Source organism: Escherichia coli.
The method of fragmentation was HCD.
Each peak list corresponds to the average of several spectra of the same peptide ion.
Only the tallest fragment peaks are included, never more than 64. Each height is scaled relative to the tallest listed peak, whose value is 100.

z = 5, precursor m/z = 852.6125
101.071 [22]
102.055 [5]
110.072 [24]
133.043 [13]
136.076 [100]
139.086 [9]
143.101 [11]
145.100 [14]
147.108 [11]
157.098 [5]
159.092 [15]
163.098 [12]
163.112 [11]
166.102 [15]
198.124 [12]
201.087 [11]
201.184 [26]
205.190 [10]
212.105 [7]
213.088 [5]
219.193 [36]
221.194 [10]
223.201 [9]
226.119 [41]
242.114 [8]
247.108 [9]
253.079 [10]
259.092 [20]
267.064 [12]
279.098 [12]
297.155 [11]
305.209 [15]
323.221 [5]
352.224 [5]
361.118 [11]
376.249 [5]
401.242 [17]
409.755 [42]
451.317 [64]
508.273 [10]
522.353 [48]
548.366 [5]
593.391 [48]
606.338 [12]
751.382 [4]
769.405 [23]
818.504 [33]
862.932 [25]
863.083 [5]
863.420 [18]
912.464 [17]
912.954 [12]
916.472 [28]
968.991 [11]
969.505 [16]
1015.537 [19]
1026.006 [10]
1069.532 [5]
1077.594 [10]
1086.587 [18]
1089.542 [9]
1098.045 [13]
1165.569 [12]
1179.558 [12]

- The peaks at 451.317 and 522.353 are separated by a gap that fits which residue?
  Measured gap 71.036 versus residue mass 71.037: a match to alanine (A).

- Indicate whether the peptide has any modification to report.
  Yes. Reportable: an iTRAQ 8-plex tag on the N-terminus, carbamidomethylation on C22 and an iTRAQ 8-plex tag on K33.

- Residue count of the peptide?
  33 residues in total.

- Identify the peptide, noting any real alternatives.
  [+304.2054]-AETYFVALDDTGHVINSGYQTC[+57.0215]AEYDTDPQAAK[+304.2054] (prob. 99%)

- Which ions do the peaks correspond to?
  451.317: y1
522.353: y2
593.391: y3
818.504: y5
409.755: y5(2+)
376.249: b1
606.338: b3
769.405: b4
916.472: b5
1015.537: b6
1086.587: b7
862.932: b13(2+)
912.464: b14(2+)
968.991: b15(2+)
1026.006: b16(2+)
1069.532: b17(2+)
1098.045: b18(2+)
1179.558: b19(2+)
401.242: y5-NH3(2+)
751.382: b4-H2O
1089.542: b18-NH3(2+)
198.124: internal-PQ-CO
201.087: internal-AE
213.088: internal-DP
226.119: internal-PQ
279.098: internal-YD
297.155: internal-PQA
361.118: internal-C[+57.0215]AE
101.071: imm(Q)
102.055: imm(E)
110.072: imm(H)
133.043: imm(C(cam))
136.076: imm(Y)
305.209: tag ion
863.420: b13(2+)+i
912.954: b14(2+)+i
969.505: b15(2+)+i

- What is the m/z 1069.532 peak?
  m/z 1069.532, ion b17(2+), the first 17 residues (AETYFVALDDTGHVINS), charge 2+.